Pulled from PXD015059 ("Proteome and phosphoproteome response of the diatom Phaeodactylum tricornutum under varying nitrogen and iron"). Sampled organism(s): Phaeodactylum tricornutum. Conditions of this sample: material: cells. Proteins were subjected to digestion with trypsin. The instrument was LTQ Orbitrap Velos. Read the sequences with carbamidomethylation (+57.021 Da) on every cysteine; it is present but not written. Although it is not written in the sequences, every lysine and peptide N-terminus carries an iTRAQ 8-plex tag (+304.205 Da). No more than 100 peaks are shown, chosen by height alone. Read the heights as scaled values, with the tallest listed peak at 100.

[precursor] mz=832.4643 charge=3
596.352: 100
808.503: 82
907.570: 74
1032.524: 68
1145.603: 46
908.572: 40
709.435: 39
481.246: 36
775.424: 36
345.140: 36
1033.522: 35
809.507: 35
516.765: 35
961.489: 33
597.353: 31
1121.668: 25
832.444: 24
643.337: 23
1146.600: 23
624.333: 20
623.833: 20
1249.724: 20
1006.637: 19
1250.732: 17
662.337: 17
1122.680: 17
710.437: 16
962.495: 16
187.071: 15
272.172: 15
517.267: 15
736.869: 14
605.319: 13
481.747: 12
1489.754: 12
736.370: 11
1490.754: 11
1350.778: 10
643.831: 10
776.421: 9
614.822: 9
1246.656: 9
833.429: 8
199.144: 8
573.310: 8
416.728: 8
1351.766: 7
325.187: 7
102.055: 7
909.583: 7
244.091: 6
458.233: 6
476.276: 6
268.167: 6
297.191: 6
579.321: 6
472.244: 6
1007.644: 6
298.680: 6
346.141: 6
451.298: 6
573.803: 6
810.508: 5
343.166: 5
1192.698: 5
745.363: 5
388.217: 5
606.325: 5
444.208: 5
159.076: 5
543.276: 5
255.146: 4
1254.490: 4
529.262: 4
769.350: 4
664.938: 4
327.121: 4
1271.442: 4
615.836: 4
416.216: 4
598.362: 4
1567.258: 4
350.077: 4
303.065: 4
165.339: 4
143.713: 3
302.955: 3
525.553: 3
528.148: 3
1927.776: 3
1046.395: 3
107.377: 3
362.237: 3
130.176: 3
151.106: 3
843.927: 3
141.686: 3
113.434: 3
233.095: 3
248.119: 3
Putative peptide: GNEGLGEALTGADVVVIPAGVPR
P(correct): 0.99
Other candidates: none
Formula: C102[13C]7H183N30[15N]O35 | Calculated mass: 2494.3698 Da | Error: +0.5 ppm | Observed mass: 2494.371 Da
Peaks accounted for:
immonium E	102.055
internal-TG	159.076
internal-EG	187.071
internal-VV	199.144
internal-NE	244.091
y2-NH3	255.146
y2	272.172
y6(2+)	298.680
internal-PAGV	325.187
internal-TGAD	345.140
internal-TGAD M+1	346.141
b1	362.237
b2	476.276
y6-NH3	579.321
y6	596.352
y6 M+1	597.353
y6 M+2	598.362
b3	605.319
b3 M+1	606.325
b4	662.337
y7	709.435
y7 M+1	710.437
b5	775.424
b5 M+1	776.421
y8	808.503
y8 M+1	809.507
y8 M+2	810.508
y9	907.570
y9 M+1	908.572
y9 M+2	909.583
b7	961.489
b7 M+1	962.495
y10	1006.637
y10 M+1	1007.644
b8	1032.524
b8 M+1	1033.522
y11	1121.668
y11 M+1	1122.680
b9	1145.603
b9 M+1	1146.600
y12	1192.698
b10	1246.656
y13	1249.724
y13 M+1	1250.732
y14	1350.778
b13	1489.754
b13 M+1	1490.754